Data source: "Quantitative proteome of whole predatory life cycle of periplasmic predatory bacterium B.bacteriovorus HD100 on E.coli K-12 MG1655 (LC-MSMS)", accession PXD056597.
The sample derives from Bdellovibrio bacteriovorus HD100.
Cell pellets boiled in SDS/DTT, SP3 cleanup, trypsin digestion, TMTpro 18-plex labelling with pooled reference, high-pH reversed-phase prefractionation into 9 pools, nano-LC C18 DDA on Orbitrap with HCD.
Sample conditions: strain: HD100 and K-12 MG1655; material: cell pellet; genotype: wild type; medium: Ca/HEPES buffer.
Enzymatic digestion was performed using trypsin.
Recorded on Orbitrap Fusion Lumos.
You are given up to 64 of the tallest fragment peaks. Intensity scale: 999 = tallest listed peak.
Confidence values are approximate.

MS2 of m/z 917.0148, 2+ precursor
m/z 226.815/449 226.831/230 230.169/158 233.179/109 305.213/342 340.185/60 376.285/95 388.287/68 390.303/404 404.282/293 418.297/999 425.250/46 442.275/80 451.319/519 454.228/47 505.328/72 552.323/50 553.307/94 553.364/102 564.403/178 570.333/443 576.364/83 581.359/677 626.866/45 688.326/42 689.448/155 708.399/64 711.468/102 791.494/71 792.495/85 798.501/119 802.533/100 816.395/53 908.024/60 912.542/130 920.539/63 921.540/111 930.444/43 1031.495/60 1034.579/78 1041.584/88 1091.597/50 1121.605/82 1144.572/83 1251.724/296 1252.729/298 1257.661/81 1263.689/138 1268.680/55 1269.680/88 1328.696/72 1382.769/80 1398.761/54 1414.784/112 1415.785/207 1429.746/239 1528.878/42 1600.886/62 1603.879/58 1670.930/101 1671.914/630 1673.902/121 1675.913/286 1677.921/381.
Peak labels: 442.275 is y4+; 570.333 is y5+ +Q; 816.395 is y7+ +MD; 930.444 is y8+ +N; 1031.495 is y9+ +T; 1144.572 is y10+ +L; 1257.661 is y11+ +L; 1328.696 is y12+ +A; 1429.746 is y13+ +T; 404.282 is b1+ +(tmtpro)-V; 505.328 is b2+ +T; 576.364 is b3+ +A; 689.448 is b4+ +L; 802.533 is b5+ +L; 1263.689 is b9+; 425.250 is y4-NH3+; 553.307 is y5-NH3+; 376.285 is a1+; 454.228 is internal-DQPL; 305.213 is intact tag
Ranking:
#1 (tmtpro)-VTALLTNMDQPLGR (confidence 0.99)
PTMs: a TMTpro tag on the N-terminus; Monoisotopic mass: 1832.0151 Da; Precursor error: -0.0 ppm; Intensity explained: 25%; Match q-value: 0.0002; Observed mass: 1832.015 Da; Order not shown by the fragments: M8-D9, P11-R14